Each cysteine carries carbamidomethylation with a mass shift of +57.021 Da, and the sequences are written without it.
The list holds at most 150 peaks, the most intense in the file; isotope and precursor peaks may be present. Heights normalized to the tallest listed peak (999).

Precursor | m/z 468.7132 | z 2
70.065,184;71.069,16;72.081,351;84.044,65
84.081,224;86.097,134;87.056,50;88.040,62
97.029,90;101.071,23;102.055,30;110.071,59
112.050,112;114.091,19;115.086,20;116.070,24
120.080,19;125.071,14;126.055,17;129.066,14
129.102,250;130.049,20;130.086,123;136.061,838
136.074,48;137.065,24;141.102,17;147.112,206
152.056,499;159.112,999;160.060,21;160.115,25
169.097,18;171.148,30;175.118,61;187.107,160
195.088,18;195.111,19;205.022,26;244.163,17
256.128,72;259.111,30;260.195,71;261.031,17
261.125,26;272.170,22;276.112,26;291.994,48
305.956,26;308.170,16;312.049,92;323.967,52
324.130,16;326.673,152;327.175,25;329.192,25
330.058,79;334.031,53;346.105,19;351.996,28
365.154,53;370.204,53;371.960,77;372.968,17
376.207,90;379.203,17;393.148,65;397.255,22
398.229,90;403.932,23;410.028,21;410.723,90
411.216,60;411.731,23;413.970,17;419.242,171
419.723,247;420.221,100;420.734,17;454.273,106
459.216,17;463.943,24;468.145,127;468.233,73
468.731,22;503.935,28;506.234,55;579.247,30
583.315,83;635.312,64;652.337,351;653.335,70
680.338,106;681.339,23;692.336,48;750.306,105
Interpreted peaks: 147.112: y1 +K, 260.195: y2 +L, 397.255: y3 +H, 454.273: y4 +G, 583.315: y5 +E, 750.306: y6 +S[Phospho], 187.107: b2 +SV, 129.102: y1-H2O, 130.086: y1-NH3, 652.337: y6-H3PO4, 326.673: y6-H3PO4++, 376.207: y7-H3PO4++, 169.097: b2-H2O, 256.128: b3-H3PO4, 579.247: b6-H3PO4, 692.336: b7-H3PO4, 159.112: a2, 419.723: parent-H3PO4++, 195.088: int. GH, 308.170: int. GHL, 324.130: int. EGH, 72.081: V immonium, 84.044: E-H2O immonium, 84.081: K-NH3 immonium, 86.097: L/I immonium, 102.055: E immonium, 110.071: H immonium, 160.115: a2 iso1, 327.175: y6-H3PO4++ iso1, 420.221: parent-H3PO4++ iso1, 653.335: y6-H3PO4 iso1
Possible peptides: {"SVS[Phospho]EGHLK": "near certain"}
PTMs: phosphorylation on S3
Calculated monoisotopic mass: 935.4114 Da
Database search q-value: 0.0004
Neutral mass: 935.412 Da
Stretches of unproven order: S1-V2

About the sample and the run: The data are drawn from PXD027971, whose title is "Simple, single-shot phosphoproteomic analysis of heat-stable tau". Species in the dataset: Macaca mulatta and Rattus norvegicus. Sample details: material: dorsolateral prefrontal cortex; time: 19.5 years of age; age group: aged, low tau phosphorylation; extract: heat-stable fraction, TiO2 phosphopeptide enrichment. Proteins were digested with trypsin. Run on Q Exactive.